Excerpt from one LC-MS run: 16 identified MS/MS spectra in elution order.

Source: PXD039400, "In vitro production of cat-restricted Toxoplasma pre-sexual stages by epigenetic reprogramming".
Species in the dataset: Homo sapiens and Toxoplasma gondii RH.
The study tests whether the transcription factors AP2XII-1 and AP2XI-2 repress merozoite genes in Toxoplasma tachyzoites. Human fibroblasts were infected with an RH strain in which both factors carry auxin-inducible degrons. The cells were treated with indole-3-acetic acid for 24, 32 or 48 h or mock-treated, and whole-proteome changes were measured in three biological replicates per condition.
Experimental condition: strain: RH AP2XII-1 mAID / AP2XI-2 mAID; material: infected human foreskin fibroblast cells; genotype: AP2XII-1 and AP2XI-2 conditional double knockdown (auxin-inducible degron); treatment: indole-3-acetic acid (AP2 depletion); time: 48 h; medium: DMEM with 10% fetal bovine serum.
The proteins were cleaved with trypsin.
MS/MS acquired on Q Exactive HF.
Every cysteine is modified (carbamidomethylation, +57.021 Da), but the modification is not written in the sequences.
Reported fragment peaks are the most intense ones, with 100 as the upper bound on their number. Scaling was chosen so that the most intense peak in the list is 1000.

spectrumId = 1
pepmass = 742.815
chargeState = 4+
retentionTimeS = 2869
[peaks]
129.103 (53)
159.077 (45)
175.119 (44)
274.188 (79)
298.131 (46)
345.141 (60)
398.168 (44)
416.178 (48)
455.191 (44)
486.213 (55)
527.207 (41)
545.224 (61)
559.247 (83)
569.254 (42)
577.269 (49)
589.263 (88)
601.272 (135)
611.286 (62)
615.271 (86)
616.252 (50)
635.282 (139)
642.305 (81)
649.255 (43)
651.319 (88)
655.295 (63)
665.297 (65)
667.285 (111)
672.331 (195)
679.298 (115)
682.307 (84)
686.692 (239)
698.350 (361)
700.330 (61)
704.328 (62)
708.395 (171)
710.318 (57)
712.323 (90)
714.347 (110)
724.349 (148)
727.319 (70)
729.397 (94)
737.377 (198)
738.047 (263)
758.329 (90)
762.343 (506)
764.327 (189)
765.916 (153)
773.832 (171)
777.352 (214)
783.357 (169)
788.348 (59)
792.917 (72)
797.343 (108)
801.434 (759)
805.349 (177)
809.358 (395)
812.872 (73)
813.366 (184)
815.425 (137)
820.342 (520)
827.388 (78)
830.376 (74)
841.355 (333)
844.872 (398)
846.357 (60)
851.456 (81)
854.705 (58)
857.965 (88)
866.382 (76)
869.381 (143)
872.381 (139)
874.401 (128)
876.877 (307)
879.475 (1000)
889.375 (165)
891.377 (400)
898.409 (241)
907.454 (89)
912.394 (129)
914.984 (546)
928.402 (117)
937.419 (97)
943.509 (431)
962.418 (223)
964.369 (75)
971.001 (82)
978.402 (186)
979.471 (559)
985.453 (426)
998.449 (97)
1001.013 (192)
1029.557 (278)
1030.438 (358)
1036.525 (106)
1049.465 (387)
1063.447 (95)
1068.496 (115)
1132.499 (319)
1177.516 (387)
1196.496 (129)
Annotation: 159.077 b2, 175.119 y1, 274.188 y2, 345.141 b4, 398.168 b5-18, 416.178 b5, 527.207 b6-18, 545.224 b6, 635.282 b14-18^2, 665.297 y5, 667.285 y11^2, 698.350 y6-64, 762.343 y6, 809.358 b18-18^2, 827.388 y7-64, 841.355 y15^2, 844.872 y16-64^2, 876.877 y16^2, 891.377 y7, 912.394 y17^2, 962.418 y8, 1030.438 b22-18^2, 1049.465 y9, 1132.499 y10-64, 1196.496 y10
Interpretation: TGDAAEGDKDANAAAGGYHM(+15.99)SAEPEM(+15.99)DVR [99%]
Intensity explained: 29% | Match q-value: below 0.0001 | Order taken from the database: T1-G2, D3-A4, G7-N12, A15-Y18, E25-D27

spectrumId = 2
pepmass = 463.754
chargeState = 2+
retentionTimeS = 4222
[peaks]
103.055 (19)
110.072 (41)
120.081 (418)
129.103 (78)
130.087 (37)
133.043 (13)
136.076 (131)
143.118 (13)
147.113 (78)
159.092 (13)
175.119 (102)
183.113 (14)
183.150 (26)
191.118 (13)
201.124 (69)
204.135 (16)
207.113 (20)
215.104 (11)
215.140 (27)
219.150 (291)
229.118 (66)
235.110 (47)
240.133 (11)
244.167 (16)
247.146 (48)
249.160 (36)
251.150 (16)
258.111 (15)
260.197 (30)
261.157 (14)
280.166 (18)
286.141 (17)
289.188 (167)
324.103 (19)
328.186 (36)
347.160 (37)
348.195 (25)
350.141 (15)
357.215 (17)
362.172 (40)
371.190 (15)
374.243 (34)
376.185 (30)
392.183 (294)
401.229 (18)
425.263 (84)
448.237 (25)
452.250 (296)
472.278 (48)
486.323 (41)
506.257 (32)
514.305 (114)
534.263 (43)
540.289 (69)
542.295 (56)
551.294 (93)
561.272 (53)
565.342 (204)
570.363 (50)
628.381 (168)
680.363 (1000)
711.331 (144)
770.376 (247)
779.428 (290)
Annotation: 120.081 immonium F, 129.103 y1-18, 130.087 y1-17, 136.076 immonium Y, 147.113 y1, 201.124 y2-17, 207.113 internal YA-28, 215.104 internal VD, 219.150 a2, 229.118 internal DL, 235.110 internal YA, 247.146 b2, 289.188 y3, 328.186 internal VDL, 348.195 internal LYA, 362.172 b3, 392.183 internal DLY, 452.250 y4, 565.342 y5, 680.363 y6, 779.428 y7
Interpretation: FVDLYAAK [99%]
Intensity explained: 65% | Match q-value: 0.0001 | Order taken from the database: none

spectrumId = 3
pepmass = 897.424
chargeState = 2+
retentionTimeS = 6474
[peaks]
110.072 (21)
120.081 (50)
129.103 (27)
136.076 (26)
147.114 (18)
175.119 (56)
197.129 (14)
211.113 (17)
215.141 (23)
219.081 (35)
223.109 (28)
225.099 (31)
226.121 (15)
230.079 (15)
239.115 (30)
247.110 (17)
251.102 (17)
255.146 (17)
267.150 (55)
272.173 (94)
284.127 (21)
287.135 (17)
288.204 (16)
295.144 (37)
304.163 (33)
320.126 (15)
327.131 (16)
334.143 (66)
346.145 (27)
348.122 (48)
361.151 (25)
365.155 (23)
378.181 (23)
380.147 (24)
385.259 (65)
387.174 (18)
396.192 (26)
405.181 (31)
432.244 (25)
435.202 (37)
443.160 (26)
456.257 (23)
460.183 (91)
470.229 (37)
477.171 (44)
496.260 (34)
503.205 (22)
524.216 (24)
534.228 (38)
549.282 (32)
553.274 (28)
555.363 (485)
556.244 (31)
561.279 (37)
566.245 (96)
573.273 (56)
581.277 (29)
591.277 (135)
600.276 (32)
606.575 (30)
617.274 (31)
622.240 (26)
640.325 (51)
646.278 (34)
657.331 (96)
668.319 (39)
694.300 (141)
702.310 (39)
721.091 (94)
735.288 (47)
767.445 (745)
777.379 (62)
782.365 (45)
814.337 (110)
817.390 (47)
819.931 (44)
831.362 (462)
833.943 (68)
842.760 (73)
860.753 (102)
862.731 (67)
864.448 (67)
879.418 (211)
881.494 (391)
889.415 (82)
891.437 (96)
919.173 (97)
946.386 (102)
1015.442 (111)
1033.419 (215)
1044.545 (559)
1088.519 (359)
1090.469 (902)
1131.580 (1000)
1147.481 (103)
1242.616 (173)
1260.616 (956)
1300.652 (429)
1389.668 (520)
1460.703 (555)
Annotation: 136.076 immonium Y, 175.119 y1, 219.081 internal M(+15.99)A, 223.109 internal SY-28, 247.110 internal VM(+15.99), 251.102 internal SY, 255.146 y2-17, 272.173 y2, 327.131 internal NPD, 334.143 b3, 348.122 internal M(+15.99)AE, 380.147 internal ESY, 385.259 y3, 387.174 b4-18, 405.181 b4, 432.244 y8-18^2, 470.229 b5-64, 534.228 b5, 555.363 y5, 767.445 y7, 864.448 y8-17, 881.494 y8, 1044.545 y9, 1131.580 y10, 1242.616 y11-18, 1260.616 y11, 1389.668 y12, 1460.703 y13
Interpretation: SVM(+15.99)AEESYNPDGLLPR [99%]
Intensity explained: 51% | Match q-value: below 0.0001 | Order taken from the database: S1-M3, P10-D11, G12-L13

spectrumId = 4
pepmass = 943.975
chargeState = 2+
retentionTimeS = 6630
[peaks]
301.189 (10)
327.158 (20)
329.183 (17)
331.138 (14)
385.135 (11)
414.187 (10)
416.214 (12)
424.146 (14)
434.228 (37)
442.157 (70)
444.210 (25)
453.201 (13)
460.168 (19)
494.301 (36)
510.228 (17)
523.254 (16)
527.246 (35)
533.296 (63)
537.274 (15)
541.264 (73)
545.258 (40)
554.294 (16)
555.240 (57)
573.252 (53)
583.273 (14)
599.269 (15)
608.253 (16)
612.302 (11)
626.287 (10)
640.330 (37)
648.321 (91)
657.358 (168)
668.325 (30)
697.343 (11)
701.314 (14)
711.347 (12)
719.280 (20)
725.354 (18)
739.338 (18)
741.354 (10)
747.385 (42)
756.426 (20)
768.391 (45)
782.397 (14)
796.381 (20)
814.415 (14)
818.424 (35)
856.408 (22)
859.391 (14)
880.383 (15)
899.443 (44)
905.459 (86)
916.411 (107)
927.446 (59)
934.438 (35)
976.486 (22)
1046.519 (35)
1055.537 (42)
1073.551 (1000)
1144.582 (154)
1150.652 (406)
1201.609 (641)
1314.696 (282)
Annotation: 329.183 y3-18, 385.135 b4-18, 416.214 y4-18, 434.228 y4, 442.157 b5-18, 460.168 b5, 533.296 y5, 537.274 y11^2, 541.264 internal PASAVD, 545.258 a6, 555.240 b6-18, 573.252 b6, 648.321 y6, 668.325 b7-18, 725.354 b8-18, 747.385 y7, 796.381 b9-18, 818.424 y8, 905.459 y9, 976.486 y10, 1055.537 y11-18, 1073.551 y11, 1144.582 y12, 1201.609 y13, 1314.696 y14
Interpretation: EDTGGLLGAPASAVDVSEAK [99%]
Intensity explained: 67% | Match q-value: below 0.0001 | Order taken from the database: E1-G5, S17-K20

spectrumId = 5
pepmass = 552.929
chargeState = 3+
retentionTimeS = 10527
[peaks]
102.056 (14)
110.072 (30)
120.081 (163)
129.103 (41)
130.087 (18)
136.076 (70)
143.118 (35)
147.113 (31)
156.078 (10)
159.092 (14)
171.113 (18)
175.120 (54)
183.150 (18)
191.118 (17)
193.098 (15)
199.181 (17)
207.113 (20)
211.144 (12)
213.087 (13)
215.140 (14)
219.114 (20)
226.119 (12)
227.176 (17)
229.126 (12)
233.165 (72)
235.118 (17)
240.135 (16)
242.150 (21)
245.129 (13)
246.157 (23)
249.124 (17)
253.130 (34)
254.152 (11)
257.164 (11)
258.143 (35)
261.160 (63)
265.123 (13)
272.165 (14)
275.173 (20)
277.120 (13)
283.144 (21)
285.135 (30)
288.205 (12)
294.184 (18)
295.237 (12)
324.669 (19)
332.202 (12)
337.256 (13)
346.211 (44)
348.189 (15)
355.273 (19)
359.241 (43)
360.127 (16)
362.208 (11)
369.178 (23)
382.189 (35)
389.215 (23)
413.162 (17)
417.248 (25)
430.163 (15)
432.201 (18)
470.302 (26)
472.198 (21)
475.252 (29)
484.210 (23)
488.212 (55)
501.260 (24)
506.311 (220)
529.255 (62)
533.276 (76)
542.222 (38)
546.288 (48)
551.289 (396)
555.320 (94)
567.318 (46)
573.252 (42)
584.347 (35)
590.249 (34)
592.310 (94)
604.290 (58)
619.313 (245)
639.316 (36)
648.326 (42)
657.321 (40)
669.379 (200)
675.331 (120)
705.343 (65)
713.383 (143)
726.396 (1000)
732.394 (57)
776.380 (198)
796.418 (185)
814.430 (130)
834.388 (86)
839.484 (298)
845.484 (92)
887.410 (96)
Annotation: 102.056 immonium E, 110.072 immonium H, 120.081 immonium F, 129.103 y1-18, 130.087 y1-17, 147.113 y1, 229.126 y4-18^2, 245.129 b2, 257.164 y2-18, 258.143 y2-17, 275.173 y2, 346.211 y3, 475.252 y4, 501.260 a4, 529.255 b4, 604.290 y5, 705.343 y6, 834.388 y7
Interpretation: FPFHFFETEEAQK [90%]
Intensity explained: 13% | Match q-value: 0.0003 | Order taken from the database: F1-P2, F3-H4

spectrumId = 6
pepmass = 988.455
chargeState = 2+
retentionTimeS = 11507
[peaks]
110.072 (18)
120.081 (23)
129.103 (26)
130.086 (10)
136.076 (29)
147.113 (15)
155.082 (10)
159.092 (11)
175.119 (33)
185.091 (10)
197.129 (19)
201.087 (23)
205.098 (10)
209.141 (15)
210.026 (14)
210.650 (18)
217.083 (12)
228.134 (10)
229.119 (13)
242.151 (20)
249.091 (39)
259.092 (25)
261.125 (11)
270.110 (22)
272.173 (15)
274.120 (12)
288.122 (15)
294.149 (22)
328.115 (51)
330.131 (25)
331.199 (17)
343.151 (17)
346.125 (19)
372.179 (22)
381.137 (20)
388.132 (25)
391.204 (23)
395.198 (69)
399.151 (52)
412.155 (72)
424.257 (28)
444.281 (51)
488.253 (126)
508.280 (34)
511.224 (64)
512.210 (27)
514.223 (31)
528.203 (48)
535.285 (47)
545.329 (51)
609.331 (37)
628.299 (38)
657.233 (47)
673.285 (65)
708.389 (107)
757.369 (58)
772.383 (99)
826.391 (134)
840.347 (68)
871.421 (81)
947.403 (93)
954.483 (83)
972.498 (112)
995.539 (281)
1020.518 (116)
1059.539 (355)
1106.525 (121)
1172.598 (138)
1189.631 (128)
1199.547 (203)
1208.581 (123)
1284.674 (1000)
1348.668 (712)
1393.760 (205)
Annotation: 129.103 y1-18, 130.086 y1-17, 136.076 immonium Y, 147.113 y1, 217.083 b2, 270.110 internal SEA-18, 288.122 internal SEA, 294.149 y2, 328.115 b3-18, 330.131 internal EAE, 331.199 y3-64, 346.125 b3, 372.179 internal EEL, 395.198 y3, 399.151 b4-18, 444.281 y4-64, 508.280 y4, 528.203 b5-18, 545.329 y5-64, 609.331 y5, 657.233 b6-18, 708.389 y6-64, 772.383 y6, 871.421 y15-18^2, 954.483 y8-18, 972.498 y8, 995.539 y9-64, 1059.539 y9
Interpretation: ESEAEEELSTVYTLTM(+15.99)K [99%]
Intensity explained: 31% | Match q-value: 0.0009 | Order taken from the database: E1-S2, A4-L8, T10-V11

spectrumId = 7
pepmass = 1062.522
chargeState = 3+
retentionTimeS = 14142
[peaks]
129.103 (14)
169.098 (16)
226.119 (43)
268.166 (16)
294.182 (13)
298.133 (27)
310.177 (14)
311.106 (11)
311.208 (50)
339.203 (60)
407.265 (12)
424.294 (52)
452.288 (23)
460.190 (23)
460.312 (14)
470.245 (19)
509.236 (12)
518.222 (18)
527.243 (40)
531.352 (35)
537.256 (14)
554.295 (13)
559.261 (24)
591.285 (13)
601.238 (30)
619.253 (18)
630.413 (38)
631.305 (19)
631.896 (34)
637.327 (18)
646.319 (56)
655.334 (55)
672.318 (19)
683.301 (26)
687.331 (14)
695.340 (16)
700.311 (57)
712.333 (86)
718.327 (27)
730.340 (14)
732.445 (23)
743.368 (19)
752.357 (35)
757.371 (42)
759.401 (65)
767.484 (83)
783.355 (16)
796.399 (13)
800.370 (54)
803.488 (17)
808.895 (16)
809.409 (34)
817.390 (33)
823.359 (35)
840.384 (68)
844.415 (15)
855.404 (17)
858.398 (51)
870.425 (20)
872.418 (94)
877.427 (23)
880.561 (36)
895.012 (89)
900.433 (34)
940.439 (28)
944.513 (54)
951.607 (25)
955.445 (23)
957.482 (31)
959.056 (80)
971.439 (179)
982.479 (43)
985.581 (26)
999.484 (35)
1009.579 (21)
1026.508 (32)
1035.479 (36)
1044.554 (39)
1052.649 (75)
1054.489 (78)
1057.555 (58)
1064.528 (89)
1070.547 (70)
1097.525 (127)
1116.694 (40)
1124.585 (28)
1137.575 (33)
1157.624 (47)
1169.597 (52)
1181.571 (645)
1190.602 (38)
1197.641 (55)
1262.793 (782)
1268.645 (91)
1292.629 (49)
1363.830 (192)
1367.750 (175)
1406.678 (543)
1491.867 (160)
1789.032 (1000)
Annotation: 129.103 y1-18, 268.166 b3, 310.177 y2, 339.203 internal QPI, 470.245 b9-18^2, 518.222 internal PGYEA, 591.285 y9^2, 631.305 b6, 646.319 y10-18^2, 695.340 y11-17^2, 712.333 y5, 757.371 internal PIMQWT, 759.401 b7, 808.895 b15^2, 823.359 y6-17, 840.384 y6, 971.439 y7, 1026.508 b10-18, 1044.554 b10, 1157.624 b11, 1181.571 y9, 1406.678 y11
Interpretation: LPGYEAKPTSICIADYPQPIMQWTDYK [90%]
Intensity explained: 29% | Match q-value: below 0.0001 | Order taken from the database: L1-G3, Y4-A6, P8-S10, C12-D15, P17-Q18, P19-I20, W23-D25, Y26-K27

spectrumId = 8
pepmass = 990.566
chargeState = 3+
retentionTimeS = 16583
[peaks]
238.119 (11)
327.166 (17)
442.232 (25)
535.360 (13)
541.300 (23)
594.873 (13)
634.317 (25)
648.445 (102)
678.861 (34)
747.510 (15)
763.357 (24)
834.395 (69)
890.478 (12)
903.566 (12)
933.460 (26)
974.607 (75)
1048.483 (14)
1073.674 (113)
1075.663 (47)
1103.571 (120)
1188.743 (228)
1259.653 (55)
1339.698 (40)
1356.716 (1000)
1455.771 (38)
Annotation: 327.166 internal PSAA, 442.232 b5, 535.360 internal PKPVL, 541.300 b6, 594.873 b12^2, 634.317 y6, 648.445 internal PKPVLL, 678.861 y14^2, 763.357 y7, 834.395 y8, 933.460 y9, 1075.663 b11, 1103.571 y11, 1188.743 b12, 1259.653 y13, 1339.698 y14-17, 1356.716 y14, 1455.771 y15
Interpretation: DALAAVPKPVLLPSAAVPGVIGVAESEAATR [90%]
Intensity explained: 88% | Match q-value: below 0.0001 | Order taken from the database: D1-A5, P7-L11, P13-A16, G19-V20, I21-G22, S26-R31

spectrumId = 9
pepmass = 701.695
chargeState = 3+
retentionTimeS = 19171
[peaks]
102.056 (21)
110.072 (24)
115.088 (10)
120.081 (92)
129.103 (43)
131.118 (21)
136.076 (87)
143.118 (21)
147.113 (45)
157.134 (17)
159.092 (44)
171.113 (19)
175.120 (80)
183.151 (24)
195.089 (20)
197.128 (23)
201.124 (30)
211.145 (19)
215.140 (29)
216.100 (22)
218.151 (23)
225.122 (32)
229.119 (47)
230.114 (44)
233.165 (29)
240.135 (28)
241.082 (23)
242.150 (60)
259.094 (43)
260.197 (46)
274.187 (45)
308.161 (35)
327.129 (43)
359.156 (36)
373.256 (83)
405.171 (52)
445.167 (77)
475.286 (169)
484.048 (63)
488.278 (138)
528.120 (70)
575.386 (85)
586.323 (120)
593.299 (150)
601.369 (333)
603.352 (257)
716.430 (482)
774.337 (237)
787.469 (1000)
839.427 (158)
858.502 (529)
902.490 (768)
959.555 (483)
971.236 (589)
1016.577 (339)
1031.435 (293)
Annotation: 102.056 immonium E, 129.103 y1-18, 147.113 y1, 159.092 immonium W, 197.128 internal LT-18, 201.124 internal VE-28, 215.140 internal LT, 216.100 internal QS, 229.119 internal VE, 230.114 b2, 241.082 internal EE-18, 242.150 internal LQ, 259.094 internal EE, 260.197 y2, 359.156 b3, 475.286 y5, 586.323 y6-17, 603.352 y6, 716.430 y7, 787.469 y8, 858.502 y9, 959.555 y10, 1031.435 b8
Interpretation: TQEEWVEELTAALQSGALK [99%]
Intensity explained: 50% | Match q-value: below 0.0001 | Order taken from the database: T1-Q2, E4-E8, S15-A17

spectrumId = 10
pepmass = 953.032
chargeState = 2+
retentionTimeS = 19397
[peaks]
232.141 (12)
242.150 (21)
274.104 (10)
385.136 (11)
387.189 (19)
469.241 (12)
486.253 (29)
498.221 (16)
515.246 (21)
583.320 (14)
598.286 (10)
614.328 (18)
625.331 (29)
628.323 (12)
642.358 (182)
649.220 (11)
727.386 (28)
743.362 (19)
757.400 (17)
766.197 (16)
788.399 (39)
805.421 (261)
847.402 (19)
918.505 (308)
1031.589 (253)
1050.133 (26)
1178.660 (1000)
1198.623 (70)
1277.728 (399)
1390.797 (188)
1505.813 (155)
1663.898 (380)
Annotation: 232.141 y2, 242.150 b2, 274.104 internal SAD, 387.189 internal SADL, 498.221 b5-17, 515.246 b5, 625.331 y6-17, 628.323 b6, 642.358 y6, 788.399 y7-17, 805.421 y7, 918.505 y8, 1031.589 y9, 1178.660 y10, 1277.728 y11, 1390.797 y12, 1663.898 y15
Interpretation: IQSADLVFLLYPIAEGR [99%]
Intensity explained: 87% | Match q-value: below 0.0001 | Order taken from the database: I1-Q2, S3-D5, P12-E15, G16-R17

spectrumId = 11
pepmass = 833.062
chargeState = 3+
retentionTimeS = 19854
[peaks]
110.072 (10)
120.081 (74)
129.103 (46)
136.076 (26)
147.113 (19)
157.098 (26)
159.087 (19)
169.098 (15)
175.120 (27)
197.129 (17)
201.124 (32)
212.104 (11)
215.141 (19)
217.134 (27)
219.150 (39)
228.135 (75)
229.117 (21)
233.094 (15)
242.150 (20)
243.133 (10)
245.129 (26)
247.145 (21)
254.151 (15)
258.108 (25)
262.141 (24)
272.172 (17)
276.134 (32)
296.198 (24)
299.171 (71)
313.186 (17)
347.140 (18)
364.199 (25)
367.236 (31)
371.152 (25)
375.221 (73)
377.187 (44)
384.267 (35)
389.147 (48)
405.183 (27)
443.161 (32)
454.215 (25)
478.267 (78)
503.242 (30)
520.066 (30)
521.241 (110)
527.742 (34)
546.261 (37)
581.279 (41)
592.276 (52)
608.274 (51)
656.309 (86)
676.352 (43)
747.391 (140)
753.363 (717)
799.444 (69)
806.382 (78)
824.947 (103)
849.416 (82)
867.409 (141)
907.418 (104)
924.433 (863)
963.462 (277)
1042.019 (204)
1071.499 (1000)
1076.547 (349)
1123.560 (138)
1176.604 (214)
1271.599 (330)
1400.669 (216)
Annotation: 110.072 immonium H, 120.081 immonium F, 169.098 internal AP, 175.120 y1, 201.124 internal SL, 212.104 internal NP, 217.134 internal PF-28, 219.150 a2, 245.129 internal PF, 247.145 b2, 258.108 internal QE, 276.134 internal FQ, 377.187 y7^2, 389.147 internal QEM, 521.241 internal PFFE, 527.742 y10-17^2, 581.279 y5-18, 608.274 internal PFFES, 656.309 y6, 753.363 y7, 867.409 y8, 924.433 y9, 1071.499 y10, 1400.669 y13
Interpretation: VFQEMAPFFESLFGNPGSAHER [90%]
Intensity explained: 54% | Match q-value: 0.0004 | Order taken from the database: V1-F2, Q3-F9, E10-L12, G17-E21

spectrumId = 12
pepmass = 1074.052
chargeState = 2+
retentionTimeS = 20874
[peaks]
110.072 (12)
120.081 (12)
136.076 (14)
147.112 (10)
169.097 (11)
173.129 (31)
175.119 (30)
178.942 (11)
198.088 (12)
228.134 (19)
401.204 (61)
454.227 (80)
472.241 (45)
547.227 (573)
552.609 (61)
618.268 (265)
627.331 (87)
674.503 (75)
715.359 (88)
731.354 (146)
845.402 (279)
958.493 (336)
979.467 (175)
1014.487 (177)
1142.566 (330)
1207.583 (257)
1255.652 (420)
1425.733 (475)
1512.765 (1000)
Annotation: 173.129 a2, 175.119 y1, 401.204 b4, 454.227 b5-18, 472.241 b5, 547.227 y4, 618.268 y5, 715.359 b8, 731.354 y6, 845.402 y7, 958.493 y8, 1142.566 y10-64, 1255.652 y11-64
Interpretation: SLEAAVSGLLTM(+15.99)LNLAPCDR [90%]
Intensity explained: 53% | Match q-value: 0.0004 | Order taken from the database: S1-A4, V6-G8, L9-M12, P17-D19

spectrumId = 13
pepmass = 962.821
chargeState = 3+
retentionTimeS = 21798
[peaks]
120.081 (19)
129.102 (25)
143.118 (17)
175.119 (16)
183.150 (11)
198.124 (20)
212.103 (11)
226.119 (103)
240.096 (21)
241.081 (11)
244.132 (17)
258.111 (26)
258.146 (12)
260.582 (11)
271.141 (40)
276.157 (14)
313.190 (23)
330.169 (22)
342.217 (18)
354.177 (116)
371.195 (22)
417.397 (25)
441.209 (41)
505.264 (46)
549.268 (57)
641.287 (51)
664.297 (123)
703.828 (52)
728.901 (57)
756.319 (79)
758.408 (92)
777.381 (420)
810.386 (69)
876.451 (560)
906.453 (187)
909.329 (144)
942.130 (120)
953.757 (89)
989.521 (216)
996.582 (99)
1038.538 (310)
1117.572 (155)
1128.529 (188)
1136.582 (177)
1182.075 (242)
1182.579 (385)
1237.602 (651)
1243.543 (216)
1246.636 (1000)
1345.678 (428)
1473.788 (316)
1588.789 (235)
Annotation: 129.102 y1-18, 143.118 a2, 198.124 internal PQ-28, 226.119 internal PQ, 258.146 y2-18, 276.157 y2, 354.177 internal PQQ, 441.209 internal PQQS, 549.268 y4, 641.287 internal PQQSAE, 664.297 y5, 728.901 y12-17^2, 777.381 y6, 876.451 y7, 989.521 y8, 1038.538 y18^2, 1117.572 y9, 1182.075 y21^2, 1182.579 y21^2 iso1, 1237.602 y22-17^2, 1246.636 y10, 1345.678 y11, 1473.788 y12
Interpretation: GIPQQSAEDSSVVDKVEQIVLDCLEK [90%]
Intensity explained: 72% | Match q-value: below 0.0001 | Order taken from the database: G1-Q5, S6-E8, D9-D14, C23-L24, E25-K26

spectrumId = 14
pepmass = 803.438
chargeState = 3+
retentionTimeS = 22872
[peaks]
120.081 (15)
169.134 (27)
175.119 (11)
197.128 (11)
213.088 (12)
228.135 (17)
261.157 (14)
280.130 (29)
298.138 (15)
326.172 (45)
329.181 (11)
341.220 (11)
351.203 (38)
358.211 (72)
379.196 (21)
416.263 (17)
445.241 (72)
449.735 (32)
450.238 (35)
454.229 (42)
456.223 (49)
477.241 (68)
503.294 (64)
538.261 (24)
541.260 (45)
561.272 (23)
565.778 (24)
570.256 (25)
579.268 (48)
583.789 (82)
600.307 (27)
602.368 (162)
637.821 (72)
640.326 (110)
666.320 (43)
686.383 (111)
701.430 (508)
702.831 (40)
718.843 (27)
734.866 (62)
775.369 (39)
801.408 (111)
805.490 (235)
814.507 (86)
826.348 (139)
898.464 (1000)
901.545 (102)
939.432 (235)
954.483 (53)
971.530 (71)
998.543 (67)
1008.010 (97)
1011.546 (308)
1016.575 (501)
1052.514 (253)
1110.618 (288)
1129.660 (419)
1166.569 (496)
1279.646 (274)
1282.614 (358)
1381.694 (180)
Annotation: 175.119 y1, 228.135 internal LN, 329.181 internal SQL, 341.220 internal LLN, 416.263 y3, 503.294 y4, 538.261 b5, 583.789 b10^2, 602.368 y5, 640.326 b11^2, 666.320 b6, 701.430 y6, 814.507 y7, 826.348 b7, 901.545 y8, 939.432 b8, 1016.575 y9, 1052.514 b9, 1129.660 y10, 1166.569 b10, 1279.646 b11
Interpretation: SDVVHQCLLNILDSIVVSQLR [99%]
Intensity explained: 48% | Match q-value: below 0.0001 | Order taken from the database: S1-H5, Q19-L20

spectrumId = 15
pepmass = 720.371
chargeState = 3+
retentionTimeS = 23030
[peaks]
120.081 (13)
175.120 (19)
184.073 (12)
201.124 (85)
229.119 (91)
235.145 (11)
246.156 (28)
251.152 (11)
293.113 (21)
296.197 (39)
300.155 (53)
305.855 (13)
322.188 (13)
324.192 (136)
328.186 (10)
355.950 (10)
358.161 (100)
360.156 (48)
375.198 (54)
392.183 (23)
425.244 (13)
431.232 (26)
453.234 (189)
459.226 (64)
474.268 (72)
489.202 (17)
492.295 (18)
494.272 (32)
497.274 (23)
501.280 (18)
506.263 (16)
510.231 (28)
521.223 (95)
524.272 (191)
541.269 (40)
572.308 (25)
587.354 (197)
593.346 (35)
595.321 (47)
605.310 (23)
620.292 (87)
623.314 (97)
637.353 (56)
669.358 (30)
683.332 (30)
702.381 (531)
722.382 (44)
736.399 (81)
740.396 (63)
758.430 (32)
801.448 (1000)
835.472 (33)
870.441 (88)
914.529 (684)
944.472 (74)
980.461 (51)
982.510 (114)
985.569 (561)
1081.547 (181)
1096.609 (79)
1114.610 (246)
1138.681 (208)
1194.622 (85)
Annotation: 120.081 immonium F, 201.124 a2, 229.119 b2, 358.161 b3, 497.274 y4, 521.223 b4, 620.292 b5, 722.382 y7-18, 740.396 y7, 982.510 y9
Interpretation: DLEYVVPDFVIETAAHLVE [90%]
Intensity explained: 11% | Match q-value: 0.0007 | Order taken from the database: D1-L2, V6-V10, I11-E12, T13-A15, H16-E19

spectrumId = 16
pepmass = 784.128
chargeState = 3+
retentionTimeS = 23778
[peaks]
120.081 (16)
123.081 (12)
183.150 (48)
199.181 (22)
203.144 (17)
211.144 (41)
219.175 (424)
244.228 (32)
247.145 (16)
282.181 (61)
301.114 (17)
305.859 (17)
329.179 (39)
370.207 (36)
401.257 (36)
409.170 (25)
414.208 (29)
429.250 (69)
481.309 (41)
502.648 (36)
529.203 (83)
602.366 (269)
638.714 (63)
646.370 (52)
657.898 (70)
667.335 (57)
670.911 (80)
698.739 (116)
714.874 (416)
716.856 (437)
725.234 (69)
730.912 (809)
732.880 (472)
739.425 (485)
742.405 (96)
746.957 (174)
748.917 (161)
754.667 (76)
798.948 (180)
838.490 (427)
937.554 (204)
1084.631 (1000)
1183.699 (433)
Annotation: 120.081 immonium F, 183.150 internal LP-28, 199.181 a2, 211.144 internal LP, 247.145 internal FV, 282.181 internal PLA, 301.114 internal NDA, 429.250 internal PLAF, 602.366 y6, 739.425 y7, 742.405 y14^2, 798.948 y15^2, 838.490 y8, 937.554 y9, 1084.631 y10, 1183.699 y11
Interpretation: LLPLAFVLNDAVFVVHGGLLSR [90%]
Intensity explained: 47% | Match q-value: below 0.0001 | Order taken from the database: L1-V7, N9-A11, G17-R22